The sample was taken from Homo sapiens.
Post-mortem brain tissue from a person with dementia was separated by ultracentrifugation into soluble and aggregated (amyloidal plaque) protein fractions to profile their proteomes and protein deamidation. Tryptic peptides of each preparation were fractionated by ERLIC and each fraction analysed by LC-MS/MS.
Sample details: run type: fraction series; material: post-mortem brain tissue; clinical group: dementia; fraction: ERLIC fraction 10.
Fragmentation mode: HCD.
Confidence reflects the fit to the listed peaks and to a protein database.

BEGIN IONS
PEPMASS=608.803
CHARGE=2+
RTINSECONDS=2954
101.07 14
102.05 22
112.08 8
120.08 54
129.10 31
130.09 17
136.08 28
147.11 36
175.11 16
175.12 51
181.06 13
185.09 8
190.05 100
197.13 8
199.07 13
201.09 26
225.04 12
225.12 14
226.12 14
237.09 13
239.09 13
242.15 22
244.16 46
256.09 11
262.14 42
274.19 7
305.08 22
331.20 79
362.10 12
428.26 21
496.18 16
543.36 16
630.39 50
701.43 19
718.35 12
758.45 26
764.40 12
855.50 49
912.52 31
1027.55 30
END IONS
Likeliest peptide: [+42.0106]-M[+15.9949]DGPGASAVVVR (prob. 99%)
PTMs: acetylation on the N-terminus and oxidation on M1
Matched intensity: 43%
Protein: SH3 and multiple ankyrin repeat domains protein 3 (SHANK3, Q9BYB0)
Protein positions: 76-87
Taxon: Homo sapiens
Neutral mass: 1215.591 Da
Order taken from the database: A8-V10
Labelled peaks: y1 175.12; b1 190.05; int. PGA 226.12; y2 274.19; b2 305.08; b3 362.10; y9++ 428.26; y5 543.36; y6 630.39; y7 701.43; y8 758.45; y9 855.50; y10 912.52; y11 1027.55